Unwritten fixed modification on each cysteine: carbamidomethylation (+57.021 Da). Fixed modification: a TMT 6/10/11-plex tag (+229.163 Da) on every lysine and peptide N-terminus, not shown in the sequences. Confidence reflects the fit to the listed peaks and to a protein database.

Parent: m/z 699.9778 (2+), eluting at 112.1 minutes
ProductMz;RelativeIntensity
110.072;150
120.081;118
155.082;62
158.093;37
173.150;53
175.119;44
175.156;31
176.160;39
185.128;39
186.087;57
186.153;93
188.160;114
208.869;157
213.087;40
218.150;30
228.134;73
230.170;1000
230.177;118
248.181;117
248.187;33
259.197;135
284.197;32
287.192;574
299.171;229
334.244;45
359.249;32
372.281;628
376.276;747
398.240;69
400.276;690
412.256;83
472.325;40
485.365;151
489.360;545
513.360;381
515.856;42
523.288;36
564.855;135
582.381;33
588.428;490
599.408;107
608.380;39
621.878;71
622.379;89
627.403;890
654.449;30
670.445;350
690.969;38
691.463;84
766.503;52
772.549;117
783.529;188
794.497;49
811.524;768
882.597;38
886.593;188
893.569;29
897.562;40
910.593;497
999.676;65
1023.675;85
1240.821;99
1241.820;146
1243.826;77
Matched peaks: 376.28 = y1, 489.36 = y2, 588.43 = y3, 772.55 = y5, 886.59 = y6, 999.68 = y7, 287.19 = b1, 400.28 = b2, 513.36 = b3, 627.40 = b4, 811.52 = b6, 910.59 = b7, 1023.68 = b8, 359.25 = y1-NH3, 794.50 = b6-NH3, 893.57 = b7-NH3, 259.20 = a1, 372.28 = a2, 485.37 = a3, 599.41 = a4, 783.53 = a6, 882.60 = a7, 690.97 = parent-H2O²⁺, 691.46 = parent-NH3²⁺, 158.09 = int(NA-CO), 185.13 = int(AI), 186.09 = int(NA), 228.13 = int(LN), 284.20 = int(AIV), 299.17 = int(LNA), 398.24 = int(NAIV), 412.26 = int(LLNA), 230.17 = cleaved tag
Peptide call: GLLNAIVIK (confidence 0.99)
Elemental formula: C60[13C]8H121N13[15N]2O15
Monoisotopic mass: 1397.9376 Da
Error: +2.5 ppm
Matched intensity: 78%
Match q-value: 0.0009
Protein: Ornithine aminotransferase, mitochondrial (OAT, P04181)
Species: Homo sapiens
Precursor neutral mass: 1397.941 Da
Residues the ladder does not order: A5-I6

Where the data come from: The sample was taken from Homo sapiens. The sample: run type: fraction series; material: cells; fraction: 8. The peptides come from proteins digested with trypsin. The peptide ions were fragmented by HCD; the mass spectrometer was Q Exactive HF.